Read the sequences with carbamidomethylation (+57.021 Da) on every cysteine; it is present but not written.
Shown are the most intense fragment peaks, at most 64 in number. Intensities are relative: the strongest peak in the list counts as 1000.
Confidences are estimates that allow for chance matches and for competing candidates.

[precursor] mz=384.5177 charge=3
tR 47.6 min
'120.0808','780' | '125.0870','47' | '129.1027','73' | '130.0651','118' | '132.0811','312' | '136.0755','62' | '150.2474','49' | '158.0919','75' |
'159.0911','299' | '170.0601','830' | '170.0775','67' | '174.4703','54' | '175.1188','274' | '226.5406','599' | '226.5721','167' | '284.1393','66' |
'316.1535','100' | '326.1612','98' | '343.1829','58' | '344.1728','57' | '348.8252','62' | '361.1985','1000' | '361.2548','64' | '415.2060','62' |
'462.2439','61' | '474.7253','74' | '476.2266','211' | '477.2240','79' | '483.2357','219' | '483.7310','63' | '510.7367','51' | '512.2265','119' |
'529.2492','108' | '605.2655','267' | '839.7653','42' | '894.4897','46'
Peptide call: WREGFDWR, high, 99%
PTMs: none | Molecular formula: C54H70N16O13 | Monoisotopic mass: 1150.5308 Da | Precursor mass error: +0.4 ppm
Marked peaks: F immonium 120.0808, y1-NH3+ 158.0919, W immonium 159.0911, y1+ 175.1188, b2-NH3+ 326.1612, b2+ 343.1829, y2-NH3+ 344.1728, y2+ 361.1985, y7-NH3++ 474.7253, y3+ 476.2266, y7++ 483.2357, b4-NH3+ 512.2265, b4+ 529.2492

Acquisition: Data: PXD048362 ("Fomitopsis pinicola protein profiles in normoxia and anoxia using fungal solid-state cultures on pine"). The sample was taken from Fomitopsis pinicola. Digestion of the proteins employed trypsin. Data were collected on Orbitrap Exploris 480.